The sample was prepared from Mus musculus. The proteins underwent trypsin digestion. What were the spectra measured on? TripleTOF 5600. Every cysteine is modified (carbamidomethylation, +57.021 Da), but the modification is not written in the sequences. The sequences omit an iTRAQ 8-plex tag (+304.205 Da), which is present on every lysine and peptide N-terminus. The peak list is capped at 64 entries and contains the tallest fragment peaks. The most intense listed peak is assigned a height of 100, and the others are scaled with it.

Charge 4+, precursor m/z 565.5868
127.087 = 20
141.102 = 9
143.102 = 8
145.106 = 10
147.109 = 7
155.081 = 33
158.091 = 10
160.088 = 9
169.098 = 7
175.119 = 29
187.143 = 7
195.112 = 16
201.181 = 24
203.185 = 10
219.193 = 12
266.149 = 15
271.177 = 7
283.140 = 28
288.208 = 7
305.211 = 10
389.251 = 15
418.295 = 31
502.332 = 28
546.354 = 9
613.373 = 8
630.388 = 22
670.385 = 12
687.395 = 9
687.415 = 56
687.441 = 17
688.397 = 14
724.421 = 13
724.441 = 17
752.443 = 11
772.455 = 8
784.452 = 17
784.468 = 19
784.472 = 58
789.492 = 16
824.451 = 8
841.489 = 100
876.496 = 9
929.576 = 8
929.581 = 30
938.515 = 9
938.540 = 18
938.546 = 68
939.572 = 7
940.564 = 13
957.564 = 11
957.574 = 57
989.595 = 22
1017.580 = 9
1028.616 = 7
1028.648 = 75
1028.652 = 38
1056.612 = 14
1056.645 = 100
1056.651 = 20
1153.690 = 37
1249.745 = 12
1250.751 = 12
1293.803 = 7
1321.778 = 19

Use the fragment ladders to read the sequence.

Neutral precursor mass: 2258.318 Da, from m/z 565.5868 at charge 4+.

y series, read from the C-terminus, starting from water plus a proton (19.018):
y1 175.119: +156.101 = R
y2 288.208: +113.089 = L/I
y3 389.251: +101.043 = T
y4 502.332: +113.081 = L/I
y5 630.388: +128.056 = Q
y6 687.415: +57.027 = G
y7 784.468: +97.053 = P
y8 841.489: +57.021 = G
y9 938.540: +97.051 = P
Interval from the last y ion to the full peptide (MH+): 1320.79 = residues left unassigned

Here is the b series, read from the N-terminus and starting from a proton (1.007):
b1 418.295: +417.288 = L/I with the terminal +304.21
b2 546.354: +128.059 = Q
b4 789.492: +243.138 = a gap that fits R + S (order open)
b6 957.574: +168.082 = a gap that fits A + P (order open)
b7 1056.645: +99.071 = V
b8 1153.690: +97.045 = P
b9 1250.751: +97.061 = P
b10 1321.778: +71.027 = A

Partial sequence: LQ[243.138][168.082]VPPAPGPGQLTLR. Leu and Ile weigh the same, so both are written L.

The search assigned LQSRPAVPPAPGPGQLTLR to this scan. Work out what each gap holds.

- SR: calculated 243.133, observed 243.138
- PA: calculated 168.090, observed 168.082
Peptide mass: 2258.317 Da (calculated).

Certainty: 99%
Assigned peaks:
ion	m/z
y8	841.489
b7	1056.645
b6	957.574
y6	687.415
a7	1028.652
b8	1153.690
int(PG)	155.081
b1	418.295
a6	929.581
y1	175.119
int(PGQ)	283.140
y4	502.332
y5	630.388
int(PG-28)	127.087
b10	1321.778
y7	784.468
y9	938.540
int(PP)	195.112
b4	789.492
y3	389.251
int(PPA)	266.149
b6-17	940.564
b9	1250.751
y6-17	670.385
tag ion	305.211
y1-17	158.091
b2	546.354
y14^2	687.395
int(PA-28)	141.102
b4-17	772.455
y5-17	613.373
y8-17	824.451
y2-17	271.177
int(PA)	169.098
b6-18	939.572
y2	288.208